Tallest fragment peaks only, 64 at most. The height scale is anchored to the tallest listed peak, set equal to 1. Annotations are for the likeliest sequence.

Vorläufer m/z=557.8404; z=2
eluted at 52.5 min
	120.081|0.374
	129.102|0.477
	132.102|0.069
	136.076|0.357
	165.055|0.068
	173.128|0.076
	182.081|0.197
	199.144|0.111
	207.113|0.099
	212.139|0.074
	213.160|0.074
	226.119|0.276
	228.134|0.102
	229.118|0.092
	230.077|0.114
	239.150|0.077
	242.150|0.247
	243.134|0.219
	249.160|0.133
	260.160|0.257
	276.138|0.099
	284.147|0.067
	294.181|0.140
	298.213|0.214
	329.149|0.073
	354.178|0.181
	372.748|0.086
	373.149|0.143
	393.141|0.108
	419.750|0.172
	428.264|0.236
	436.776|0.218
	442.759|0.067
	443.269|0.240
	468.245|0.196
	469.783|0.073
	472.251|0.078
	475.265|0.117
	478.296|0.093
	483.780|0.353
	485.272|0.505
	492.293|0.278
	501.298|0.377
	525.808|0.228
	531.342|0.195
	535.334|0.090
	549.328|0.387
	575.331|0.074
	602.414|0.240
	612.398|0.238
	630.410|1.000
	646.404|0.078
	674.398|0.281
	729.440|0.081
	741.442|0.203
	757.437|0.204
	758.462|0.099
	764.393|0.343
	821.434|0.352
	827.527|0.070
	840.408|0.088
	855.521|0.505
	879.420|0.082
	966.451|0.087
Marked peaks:
132.102	y1
260.160	y2
485.272	y4
531.342	b4
630.410	b5
855.521	b7
428.264	b7++
492.293	b8++
242.150	y2-H2O
243.134	y2-NH3
468.245	y4-NH3
239.150	b2-NH3
612.398	b5-H2O
419.750	b7-NH3++
483.780	b8-NH3++
602.414	a5
827.527	a7
549.328	p-NH3++
226.119	int. PQ
354.178	int. PQQ
120.081	immonium F
Assignment: VRFKVPQQI
Estimated probability: 99%
Alternative assignments: none
Precursor mass error: +0.3 ppm | Share of listed intensity explained: 48% | Species: Homo sapiens | Precursor neutral mass: 1113.666 Da

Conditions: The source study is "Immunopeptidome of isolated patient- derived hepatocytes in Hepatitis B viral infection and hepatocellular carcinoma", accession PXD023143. The sample derives from Homo sapiens. The sample: extract: HLA-I bound peptides (immunoprecipitation). The peptides went into the measurement without being digested by a protease. The measurements used Orbitrap Fusion Lumos as the mass spectrometer and HCD for fragmentation.